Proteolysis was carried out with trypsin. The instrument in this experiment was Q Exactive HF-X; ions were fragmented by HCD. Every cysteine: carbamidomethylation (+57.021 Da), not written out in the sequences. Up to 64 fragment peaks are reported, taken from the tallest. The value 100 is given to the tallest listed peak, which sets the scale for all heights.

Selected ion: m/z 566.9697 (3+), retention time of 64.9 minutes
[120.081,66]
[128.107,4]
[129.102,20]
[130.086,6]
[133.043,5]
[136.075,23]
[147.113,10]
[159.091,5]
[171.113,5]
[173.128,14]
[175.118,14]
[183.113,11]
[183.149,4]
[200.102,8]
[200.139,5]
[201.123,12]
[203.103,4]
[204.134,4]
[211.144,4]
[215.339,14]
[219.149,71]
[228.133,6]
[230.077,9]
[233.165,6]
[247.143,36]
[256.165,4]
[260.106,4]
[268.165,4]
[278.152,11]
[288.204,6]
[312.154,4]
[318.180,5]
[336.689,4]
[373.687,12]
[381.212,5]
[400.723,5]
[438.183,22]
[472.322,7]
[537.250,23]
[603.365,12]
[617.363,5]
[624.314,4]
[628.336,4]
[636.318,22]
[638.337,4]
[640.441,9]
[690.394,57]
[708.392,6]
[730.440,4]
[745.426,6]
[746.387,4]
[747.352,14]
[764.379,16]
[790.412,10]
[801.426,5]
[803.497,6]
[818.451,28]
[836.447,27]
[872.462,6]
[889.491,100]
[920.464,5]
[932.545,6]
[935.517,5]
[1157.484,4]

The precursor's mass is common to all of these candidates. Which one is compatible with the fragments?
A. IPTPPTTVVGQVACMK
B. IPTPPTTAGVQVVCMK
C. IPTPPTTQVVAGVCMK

Answer B: IPTPPTTAGVQVVCMK.

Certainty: firm, 99%
Interpreted peaks:
- y1-H2O, 129.102
- y1-NH3, 130.086
- immonium C(cam), 133.043
- y1, 147.113
- a2, 183.149
- b2, 211.144
- internal-AGV, 228.133
- y2, 278.152
- y3, 438.183
- y4, 537.250
- y5, 636.318
- b7, 708.392
- y6-NH3, 747.352
- y6, 764.379
- b9, 836.447
- y8, 920.464
- b10, 935.517